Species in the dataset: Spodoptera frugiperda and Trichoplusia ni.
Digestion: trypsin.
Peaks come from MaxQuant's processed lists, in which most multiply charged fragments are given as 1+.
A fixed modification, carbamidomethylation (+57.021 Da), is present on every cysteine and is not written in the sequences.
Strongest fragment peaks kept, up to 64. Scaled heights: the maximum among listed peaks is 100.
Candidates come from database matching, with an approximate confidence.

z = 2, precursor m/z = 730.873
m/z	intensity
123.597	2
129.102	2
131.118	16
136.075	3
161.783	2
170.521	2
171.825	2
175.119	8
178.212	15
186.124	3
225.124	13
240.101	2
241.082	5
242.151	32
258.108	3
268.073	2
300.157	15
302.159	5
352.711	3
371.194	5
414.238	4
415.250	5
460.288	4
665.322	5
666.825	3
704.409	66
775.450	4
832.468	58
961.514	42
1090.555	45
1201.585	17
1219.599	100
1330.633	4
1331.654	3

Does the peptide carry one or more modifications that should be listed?
None to report.

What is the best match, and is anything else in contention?
LQEEEGAPFTAIR, very high, 99%

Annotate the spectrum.
175.119 y1 +R; 460.288 y4 +TAI; 704.409 y6 +PF; 352.711 y6^2; 775.450 y7 +A; 832.468 y8 +G; 961.514 y9 +E; 1090.555 y10 +E; 1219.599 y11 +E; 242.151 b2 +LQ; 371.194 b3 +E; 1201.585 y11-H2O; 1330.633 y12-NH3; 665.322 y12-H2O^2; 225.124 b2-NH3; 240.101 int QE-H2O; 258.108 int QE

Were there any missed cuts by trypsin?
It has none.

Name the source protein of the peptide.
cyclin-dependent kinase (LOC118272403, A0A9R0EU59, Spodoptera frugiperda), residues 218 to 230 (shared; other genes: 1).

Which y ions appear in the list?
y1, y4, y6, y7, y8, y9, y10 and y11.

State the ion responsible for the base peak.
Ion: y11. m/z: 1219.599. Corresponds to the last 11 residues (EEEGAPFTAIR), charge 1+.